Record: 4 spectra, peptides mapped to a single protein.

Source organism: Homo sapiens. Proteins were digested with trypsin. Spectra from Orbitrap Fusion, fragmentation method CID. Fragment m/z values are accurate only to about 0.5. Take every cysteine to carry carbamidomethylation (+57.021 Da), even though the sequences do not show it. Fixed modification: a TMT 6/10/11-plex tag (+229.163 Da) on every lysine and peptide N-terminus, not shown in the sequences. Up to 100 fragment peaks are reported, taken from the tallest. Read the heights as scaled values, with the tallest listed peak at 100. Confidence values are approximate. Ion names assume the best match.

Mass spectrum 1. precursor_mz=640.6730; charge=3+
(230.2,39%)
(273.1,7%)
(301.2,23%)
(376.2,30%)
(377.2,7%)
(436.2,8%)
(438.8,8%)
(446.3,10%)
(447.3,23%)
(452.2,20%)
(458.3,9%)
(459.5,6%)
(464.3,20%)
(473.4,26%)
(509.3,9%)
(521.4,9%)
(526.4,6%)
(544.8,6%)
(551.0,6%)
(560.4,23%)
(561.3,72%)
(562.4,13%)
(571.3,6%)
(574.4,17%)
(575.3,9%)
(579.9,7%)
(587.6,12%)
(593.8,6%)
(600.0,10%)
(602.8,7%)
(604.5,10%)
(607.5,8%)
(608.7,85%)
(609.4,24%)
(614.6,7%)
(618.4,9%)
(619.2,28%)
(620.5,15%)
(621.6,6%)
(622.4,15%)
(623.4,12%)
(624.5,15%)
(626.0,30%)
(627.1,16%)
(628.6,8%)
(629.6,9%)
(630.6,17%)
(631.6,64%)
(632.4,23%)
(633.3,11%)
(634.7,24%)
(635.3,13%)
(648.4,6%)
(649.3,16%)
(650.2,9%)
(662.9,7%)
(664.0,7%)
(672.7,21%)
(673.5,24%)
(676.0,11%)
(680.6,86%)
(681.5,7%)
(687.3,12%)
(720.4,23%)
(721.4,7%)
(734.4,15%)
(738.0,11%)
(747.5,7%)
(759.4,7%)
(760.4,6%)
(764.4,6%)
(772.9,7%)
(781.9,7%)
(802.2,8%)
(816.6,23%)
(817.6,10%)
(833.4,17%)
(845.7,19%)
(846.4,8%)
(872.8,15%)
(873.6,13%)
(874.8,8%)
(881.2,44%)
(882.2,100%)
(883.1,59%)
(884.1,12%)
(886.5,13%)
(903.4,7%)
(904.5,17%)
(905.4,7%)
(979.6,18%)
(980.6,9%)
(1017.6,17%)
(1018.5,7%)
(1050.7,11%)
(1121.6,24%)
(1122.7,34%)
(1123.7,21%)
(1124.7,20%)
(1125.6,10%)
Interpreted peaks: 376.2: y1; 377.2: y1 iso1; 446.3: b2; 452.2: b6++; 473.4: y2; 509.3: y6++; 561.3: b3; 562.4: b3 iso1; 587.6: y7++; 593.8: b8++; 648.4: b4; 680.6: y9++; 734.4: y4; 738.0: y10++; 747.5: b5; 772.9: b11++; 1017.6: y6; 1018.5: y6 iso1
Assignment: SEDSVRPWTCPK
Confidence: 99%
Close rivals: none

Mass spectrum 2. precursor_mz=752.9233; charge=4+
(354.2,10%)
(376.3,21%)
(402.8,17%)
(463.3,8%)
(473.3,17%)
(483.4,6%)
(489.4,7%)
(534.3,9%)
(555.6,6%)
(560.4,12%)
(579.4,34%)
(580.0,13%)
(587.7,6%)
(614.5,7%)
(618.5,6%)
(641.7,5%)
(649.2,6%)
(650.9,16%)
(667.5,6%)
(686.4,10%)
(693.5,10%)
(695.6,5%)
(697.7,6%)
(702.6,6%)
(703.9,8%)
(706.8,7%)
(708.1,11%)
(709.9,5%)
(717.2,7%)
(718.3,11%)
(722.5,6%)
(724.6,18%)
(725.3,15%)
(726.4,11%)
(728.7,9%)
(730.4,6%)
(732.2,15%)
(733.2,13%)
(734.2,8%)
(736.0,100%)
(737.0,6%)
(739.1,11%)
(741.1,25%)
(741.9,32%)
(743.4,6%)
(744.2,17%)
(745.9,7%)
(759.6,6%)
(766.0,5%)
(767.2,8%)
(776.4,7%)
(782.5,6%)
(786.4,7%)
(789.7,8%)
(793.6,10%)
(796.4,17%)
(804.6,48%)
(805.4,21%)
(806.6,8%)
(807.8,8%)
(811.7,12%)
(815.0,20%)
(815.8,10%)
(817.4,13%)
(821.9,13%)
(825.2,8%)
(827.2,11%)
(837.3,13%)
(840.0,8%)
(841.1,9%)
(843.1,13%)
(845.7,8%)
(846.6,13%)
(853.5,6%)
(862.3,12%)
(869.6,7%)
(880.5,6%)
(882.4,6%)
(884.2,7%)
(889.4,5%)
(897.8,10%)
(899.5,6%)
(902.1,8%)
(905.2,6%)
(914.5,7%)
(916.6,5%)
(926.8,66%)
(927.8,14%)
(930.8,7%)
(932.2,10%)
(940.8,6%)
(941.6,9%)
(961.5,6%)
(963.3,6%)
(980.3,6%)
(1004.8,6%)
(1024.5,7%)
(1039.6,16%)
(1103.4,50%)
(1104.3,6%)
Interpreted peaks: 376.3: y1; 402.8: y5++; 473.3: y2; 560.4: y3; 579.4: y9++; 693.5: b4; 708.1: y11++; 724.6: b11++; 736.0: b18+++; 804.6: y5; 805.4: y5 iso1; 862.3: b13++; 914.5: y6-H2O; 926.8: b14++; 1103.4: b18++
Assignment: RHIGNDIVTIVFQEPGAQPFSPK
Confidence: 99%
Close rivals: none

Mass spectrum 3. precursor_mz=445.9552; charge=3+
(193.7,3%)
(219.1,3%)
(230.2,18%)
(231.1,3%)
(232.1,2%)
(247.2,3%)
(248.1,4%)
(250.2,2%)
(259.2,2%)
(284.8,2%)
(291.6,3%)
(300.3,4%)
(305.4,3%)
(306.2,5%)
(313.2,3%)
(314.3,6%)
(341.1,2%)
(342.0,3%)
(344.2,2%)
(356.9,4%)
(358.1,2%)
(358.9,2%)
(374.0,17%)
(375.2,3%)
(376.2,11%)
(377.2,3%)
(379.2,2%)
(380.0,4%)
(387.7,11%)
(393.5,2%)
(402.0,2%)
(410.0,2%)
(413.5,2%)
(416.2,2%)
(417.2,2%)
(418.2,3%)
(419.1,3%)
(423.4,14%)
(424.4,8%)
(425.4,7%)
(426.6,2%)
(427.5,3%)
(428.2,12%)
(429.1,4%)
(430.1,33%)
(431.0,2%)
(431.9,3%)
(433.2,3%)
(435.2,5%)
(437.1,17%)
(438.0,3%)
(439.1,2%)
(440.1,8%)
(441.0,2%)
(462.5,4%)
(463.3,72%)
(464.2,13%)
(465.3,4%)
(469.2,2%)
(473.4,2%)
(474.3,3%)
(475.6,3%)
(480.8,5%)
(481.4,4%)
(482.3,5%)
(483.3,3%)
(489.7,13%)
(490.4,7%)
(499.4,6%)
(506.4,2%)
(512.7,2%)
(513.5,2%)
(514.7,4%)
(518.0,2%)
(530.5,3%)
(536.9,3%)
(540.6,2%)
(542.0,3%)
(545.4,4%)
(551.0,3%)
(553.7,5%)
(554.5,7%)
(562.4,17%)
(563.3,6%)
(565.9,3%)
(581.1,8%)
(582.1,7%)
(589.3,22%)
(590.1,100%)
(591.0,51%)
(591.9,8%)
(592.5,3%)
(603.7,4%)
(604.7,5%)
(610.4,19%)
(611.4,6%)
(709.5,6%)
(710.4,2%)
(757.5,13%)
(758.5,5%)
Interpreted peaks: 376.2: y1; 377.2: y1 iso1; 387.7: b4++; 428.2: b5-H2O++; 463.3: y2; 464.2: y2 iso1; 499.4: b2; 562.4: y3; 563.3: y3 iso1; 610.4: b3-NH3; 611.4: b3-NH3 iso1; 709.5: y4; 710.4: y4 iso1
Assignment: RLQFVSK
Confidence: 99%
Close rivals: none

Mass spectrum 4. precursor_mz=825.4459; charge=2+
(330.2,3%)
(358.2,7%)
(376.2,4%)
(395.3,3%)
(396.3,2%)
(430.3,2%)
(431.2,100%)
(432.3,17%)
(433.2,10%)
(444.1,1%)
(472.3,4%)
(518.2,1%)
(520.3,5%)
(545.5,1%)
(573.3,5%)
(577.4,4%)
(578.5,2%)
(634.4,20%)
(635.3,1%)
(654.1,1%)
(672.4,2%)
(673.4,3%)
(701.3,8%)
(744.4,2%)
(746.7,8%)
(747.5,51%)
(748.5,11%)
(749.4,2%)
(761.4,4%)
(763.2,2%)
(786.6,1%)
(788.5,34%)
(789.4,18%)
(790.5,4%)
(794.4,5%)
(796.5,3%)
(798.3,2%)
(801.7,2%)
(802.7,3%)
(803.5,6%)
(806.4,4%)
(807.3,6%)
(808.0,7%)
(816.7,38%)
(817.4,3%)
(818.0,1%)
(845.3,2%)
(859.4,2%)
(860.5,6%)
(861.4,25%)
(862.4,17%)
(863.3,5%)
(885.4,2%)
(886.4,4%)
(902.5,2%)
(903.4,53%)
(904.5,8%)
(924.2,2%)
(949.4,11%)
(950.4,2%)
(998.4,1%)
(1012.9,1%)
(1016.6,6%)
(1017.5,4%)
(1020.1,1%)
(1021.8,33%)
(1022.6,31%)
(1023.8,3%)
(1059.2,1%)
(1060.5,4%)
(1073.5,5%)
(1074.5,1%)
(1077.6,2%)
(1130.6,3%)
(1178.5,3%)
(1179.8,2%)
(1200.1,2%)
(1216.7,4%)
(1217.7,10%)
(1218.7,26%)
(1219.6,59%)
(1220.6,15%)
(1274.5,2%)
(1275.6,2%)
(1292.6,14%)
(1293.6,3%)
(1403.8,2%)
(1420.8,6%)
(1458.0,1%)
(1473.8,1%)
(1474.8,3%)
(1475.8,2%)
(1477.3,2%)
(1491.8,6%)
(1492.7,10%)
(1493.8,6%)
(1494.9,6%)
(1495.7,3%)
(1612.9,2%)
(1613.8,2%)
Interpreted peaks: 330.2: a1; 376.2: y1; 472.3: b2; 520.3: y3; 573.3: b3; 577.4: y4; 578.5: y4 iso1; 634.4: y5; 635.3: y5 iso1; 673.4: a4; 701.3: b4; 747.5: y6; 748.5: y6 iso1; 788.5: b5; 789.4: b5 iso1; 816.7: precursor-H2O++; 885.4: b6-H2O; 886.4: b6-NH3; 903.4: b6; 904.5: b6 iso1; 949.4: y8; 950.4: y8 iso1; 1016.6: b7; 1017.5: b7 iso1; 1060.5: y9-NH3; 1073.5: b8; 1074.5: b8 iso1; 1077.6: y9; 1130.6: b9; 1178.5: y10; 1217.7: b10; 1292.6: y11; 1293.6: y11 iso1
Assignment: QNTQSDIGGSGK
Confidence: 99%
Close rivals: none

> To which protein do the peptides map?
Signal-induced proliferation-associated 1-like protein 1 (SIPA1L1, O43166).